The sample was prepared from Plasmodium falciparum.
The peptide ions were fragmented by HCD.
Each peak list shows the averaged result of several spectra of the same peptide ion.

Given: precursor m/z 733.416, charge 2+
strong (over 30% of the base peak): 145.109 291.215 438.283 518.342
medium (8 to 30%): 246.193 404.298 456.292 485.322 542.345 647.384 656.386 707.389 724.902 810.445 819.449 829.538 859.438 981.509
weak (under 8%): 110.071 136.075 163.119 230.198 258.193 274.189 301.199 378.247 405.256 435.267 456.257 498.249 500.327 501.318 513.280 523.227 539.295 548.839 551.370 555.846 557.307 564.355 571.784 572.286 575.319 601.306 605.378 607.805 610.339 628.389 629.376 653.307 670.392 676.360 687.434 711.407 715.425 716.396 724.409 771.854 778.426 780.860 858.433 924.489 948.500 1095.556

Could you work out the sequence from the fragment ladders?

The precursor has m/z 733.416 and charge 2+, which gives a neutral mass of 1464.817 Da.

We read the y series from the C-terminus, starting from water plus a proton (19.018):
y1 291.215: +272.197 = K(+144.10)
y2 404.298: +113.083 = L/I
y3 518.342: +114.044 = N
y4 647.384: +129.042 = E
y5 810.445: +163.061 = Y
y6 924.489: +114.044 = N
y7 981.509: +57.020 = G
y8 1095.556: +114.047 = N
Last y ion to MH+: 370.27 = maybe L/I + L/I, after taking off the terminal +144.10

Beginning at a proton (1.007), read the b ions from the N-terminus:
b1 258.193: +257.186 = L/I with the terminal +144.10
b3 485.322: +227.129 = possibly A + R, or L/I + N, or Q + V
b4 542.345: +57.023 = G
b5 656.386: +114.041 = N
b6 819.449: +163.063 = Y
b7 948.500: +129.051 = E
Going from the last b ion to the whole peptide (MH+ minus water): 499.31 = an open gap

Given the precursor mass, the b ion at 258.193 and the y ion at 1095.556 break bonds that are 113.08 apart: L/I

The assignment is [iTRAQ4plex]-LINGNYENIK[iTRAQ4plex], and calculation gives its mass as 1464.818 Da. Telling L from I takes more than these masses.

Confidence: very high
Peak labels: 291.215: y1+; 404.298: y2+; 518.342: y3+; 647.384: y4+; 810.445: y5+; 924.489: y6+; 981.509: y7+; 1095.556: y8+; 258.193: b1+; 485.322: b3+; 542.345: b4+; 656.386: b5+; 819.449: b6+; 948.500: b7+; 274.189: y1-NH3+; 500.327: y3-H2O+; 501.318: y3-NH3+; 629.376: y4-H2O+; 230.198: a1+; 628.389: a5+; 724.409: prec-H2O++; 724.902: prec-NH3++; 136.075: Y immonium; 145.109: whole tag